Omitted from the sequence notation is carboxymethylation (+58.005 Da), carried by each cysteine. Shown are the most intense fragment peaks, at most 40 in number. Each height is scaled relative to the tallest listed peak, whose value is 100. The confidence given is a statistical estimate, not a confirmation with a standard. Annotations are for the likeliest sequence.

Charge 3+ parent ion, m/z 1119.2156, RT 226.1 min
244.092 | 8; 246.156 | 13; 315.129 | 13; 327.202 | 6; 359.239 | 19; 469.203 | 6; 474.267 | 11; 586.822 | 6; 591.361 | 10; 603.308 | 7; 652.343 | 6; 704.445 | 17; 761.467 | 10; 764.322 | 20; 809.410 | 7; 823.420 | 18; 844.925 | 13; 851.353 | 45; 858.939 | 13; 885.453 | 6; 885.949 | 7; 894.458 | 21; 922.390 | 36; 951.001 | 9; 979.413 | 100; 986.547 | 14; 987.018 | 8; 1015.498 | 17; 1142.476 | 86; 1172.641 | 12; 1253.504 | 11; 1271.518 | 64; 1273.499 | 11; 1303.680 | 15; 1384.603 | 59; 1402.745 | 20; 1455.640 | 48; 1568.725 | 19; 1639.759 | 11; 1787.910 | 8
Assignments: [(246.156, "y2 +AR"), (359.239, "y3 +I"), (474.267, "y4 +D"), (603.308, "y5 +E"), (764.322, "y6 +C"), (851.353, "y7 +S"), (922.390, "y8 +A"), (979.413, "y9 +G"), (1142.476, "y10 +Y"), (1271.518, "y11 +E"), (1384.603, "y12 +L"), (1455.640, "y13 +A"), (1568.725, "y14 +L"), (1639.759, "y15 +A"), (591.361, "b6"), (704.445, "b7 +L"), (761.467, "b8 +G"), (1172.641, "b13"), (586.822, "b13++"), (1303.680, "b14 +M"), (652.343, "b14++"), (1402.745, "b15 +V"), (823.420, "b17++ +NE"), (858.939, "b18++ +A"), (1787.910, "b19 +A"), (894.458, "b19++"), (951.001, "b20++ +L"), (1253.504, "y11-H2O"), (885.453, "b19-H2O++"), (885.949, "b19-NH3++"), (244.092, "NE internal"), (315.129, "NEA internal"), (327.202, "AALA internal")]
Best match: VLGAHILGPGAGEMVNEAALALEYGASCEDIAR (prob. 0.99)
Modified residues: only the fixed ones
Chemical formula: C144H231N39O49S2
Error: +0.8 ppm
Cleavages seen: 21 of 32
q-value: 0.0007
Neutral mass: 3354.625 Da
Residues the ladder does not order: V1-I6, P9-E13, N16-E17, A32-R33

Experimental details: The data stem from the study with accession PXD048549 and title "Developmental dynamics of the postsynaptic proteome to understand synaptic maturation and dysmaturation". The study covers Callithrix jacchus and Mus musculus. The study tracks how the protein composition of the postsynaptic density changes during brain development in mice (2 to 12 weeks) and common marmosets (0 to 24 months) using label-free proteomics of purified postsynaptic density fractions. This dataset holds a single marmoset brain run, so it supports no within-dataset comparison. The sample: health: normal; time: adult; extract: postsynaptic density fraction. The proteins were cleaved with trypsin. Acquisition: HCD on Q Exactive HF-X.